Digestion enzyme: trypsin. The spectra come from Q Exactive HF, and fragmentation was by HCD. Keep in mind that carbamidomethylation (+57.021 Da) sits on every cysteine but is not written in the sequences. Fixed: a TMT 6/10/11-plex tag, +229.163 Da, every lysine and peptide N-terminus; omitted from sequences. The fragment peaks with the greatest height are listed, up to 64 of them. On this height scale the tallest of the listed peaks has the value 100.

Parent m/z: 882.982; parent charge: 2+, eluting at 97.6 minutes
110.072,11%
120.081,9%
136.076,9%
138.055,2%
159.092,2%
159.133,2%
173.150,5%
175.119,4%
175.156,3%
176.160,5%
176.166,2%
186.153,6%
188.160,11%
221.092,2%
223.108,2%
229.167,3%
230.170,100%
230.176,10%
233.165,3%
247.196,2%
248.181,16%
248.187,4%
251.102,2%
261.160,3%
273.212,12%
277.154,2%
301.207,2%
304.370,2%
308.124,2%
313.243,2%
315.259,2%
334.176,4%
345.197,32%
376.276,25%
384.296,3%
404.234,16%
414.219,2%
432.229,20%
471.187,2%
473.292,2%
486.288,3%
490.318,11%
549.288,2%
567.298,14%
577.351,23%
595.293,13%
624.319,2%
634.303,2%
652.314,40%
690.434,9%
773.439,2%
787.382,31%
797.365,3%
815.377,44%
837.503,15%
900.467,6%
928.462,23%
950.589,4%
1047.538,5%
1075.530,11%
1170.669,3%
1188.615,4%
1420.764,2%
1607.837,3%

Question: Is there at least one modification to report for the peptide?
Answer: No modifications to list.

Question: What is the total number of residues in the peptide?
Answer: 11 residues in total.

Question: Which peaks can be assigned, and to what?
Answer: 376.276 y1 | 490.318 y2 | 577.351 y3 | 690.434 y4 | 837.503 y5 | 950.589 y6 | 1170.669 y8 | 1420.764 y10 | 345.197 b1 | 432.229 b2 | 595.293 b3 | 652.314 b4 | 815.377 b5 | 928.462 b6 | 1075.530 b7 | 1188.615 b8 | 473.292 y2-NH3 | 414.219 b2-H2O | 634.303 b4-H2O | 797.365 b5-H2O | 404.234 a2 | 567.298 a3 | 624.319 a4 | 787.382 a5 | 900.467 a6 | 1047.538 a7 | 221.092 YG internal | 223.108 SY-CO internal | 233.165 IF-CO internal | 251.102 SY internal | 261.160 IF internal | 277.154 YI internal | 308.124 SYG internal | 334.176 GYI internal | 471.187 SYGY internal | 120.081 immonium F | 136.076 immonium Y | 230.170 cleaved tag

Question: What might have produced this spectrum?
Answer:
* DSYGYIFLSNK, 99%